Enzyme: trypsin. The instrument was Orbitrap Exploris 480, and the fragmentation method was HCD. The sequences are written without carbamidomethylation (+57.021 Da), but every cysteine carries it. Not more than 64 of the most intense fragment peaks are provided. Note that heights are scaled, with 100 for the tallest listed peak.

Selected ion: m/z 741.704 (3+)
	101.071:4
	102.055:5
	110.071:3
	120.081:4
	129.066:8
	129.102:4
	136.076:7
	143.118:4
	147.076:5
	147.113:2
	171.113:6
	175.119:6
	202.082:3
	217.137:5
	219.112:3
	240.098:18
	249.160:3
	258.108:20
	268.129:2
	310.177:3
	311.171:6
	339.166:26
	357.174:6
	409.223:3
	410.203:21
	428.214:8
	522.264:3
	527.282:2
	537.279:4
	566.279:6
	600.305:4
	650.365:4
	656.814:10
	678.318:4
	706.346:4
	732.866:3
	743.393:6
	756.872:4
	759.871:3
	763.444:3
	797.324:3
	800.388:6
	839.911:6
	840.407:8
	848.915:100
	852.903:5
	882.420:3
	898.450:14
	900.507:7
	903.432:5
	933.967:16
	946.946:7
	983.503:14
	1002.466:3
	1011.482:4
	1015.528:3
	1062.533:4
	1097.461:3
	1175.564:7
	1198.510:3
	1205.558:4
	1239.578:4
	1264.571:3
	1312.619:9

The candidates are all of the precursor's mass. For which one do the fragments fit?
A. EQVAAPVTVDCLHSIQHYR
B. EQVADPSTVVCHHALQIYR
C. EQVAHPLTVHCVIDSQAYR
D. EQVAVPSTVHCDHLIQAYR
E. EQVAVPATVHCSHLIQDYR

Best fit: D

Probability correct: 99%
Ions assigned: y14^2 (848.915), b3-H2O (339.166), b4-H2O (410.203), b2 (258.108), b2-H2O (240.098), y16^2 (933.967), y17^2 (983.503), y15^2 (898.450), y10^2 (656.814), y10 (1312.619), y14-NH3^2 (840.407), b4 (428.214), y9 (1175.564), imm(Y) (136.076), y7 (900.507), y1 (175.119), b3 (357.174), y13^2 (800.388), int VA (171.113), y14-H2O^2 (839.911), a1 (102.055), y12^2 (756.872), y11^2 (706.346), y4 (537.279), int VA-CO (143.118), imm(Q) (101.071), y5 (650.365), y3 (409.223), y8 (1015.528), int PSTVH (522.264), imm(H) (110.071), y6 (763.444), b5 (527.282)